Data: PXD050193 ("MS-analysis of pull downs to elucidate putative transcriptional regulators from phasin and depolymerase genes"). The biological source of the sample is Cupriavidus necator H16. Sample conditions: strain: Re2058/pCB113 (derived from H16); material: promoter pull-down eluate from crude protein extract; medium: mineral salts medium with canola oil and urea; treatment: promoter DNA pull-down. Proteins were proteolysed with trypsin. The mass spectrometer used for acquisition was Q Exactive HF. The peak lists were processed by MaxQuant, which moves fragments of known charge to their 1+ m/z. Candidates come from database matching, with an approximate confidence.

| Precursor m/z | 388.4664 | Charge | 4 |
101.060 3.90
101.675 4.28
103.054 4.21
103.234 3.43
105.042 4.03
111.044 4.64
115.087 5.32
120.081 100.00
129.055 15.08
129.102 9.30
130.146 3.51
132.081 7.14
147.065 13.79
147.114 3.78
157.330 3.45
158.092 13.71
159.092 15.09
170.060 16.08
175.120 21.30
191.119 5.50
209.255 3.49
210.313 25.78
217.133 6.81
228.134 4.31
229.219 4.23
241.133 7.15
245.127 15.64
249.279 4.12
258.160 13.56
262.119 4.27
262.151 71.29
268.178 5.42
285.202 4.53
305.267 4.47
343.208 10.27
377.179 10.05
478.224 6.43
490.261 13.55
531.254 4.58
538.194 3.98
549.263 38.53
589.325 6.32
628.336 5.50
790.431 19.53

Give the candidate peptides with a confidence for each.
KRPFFNIVATDSR (99%)

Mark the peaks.
175.12: y1; 262.15: y2; 377.18: y3; 478.22: y4; 549.26: y5; 285.20: b2; 790.43: b6; 158.09: y1-NH3; 245.13: y2-NH3; 531.25: y5-H2O; 268.18: b2-NH3; 228.13: int. NI; 262.12: int. FN; 120.08: imm F

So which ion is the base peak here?
The signal at m/z 120.081 is annotated imm F: the immonium ion of phenylalanine.

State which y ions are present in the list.
y1, y2, y3, y4 and y5.

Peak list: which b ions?
b2 and b6.

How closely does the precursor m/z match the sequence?
That is an error of 0.0 ppm, since the calculated m/z is 388.4664.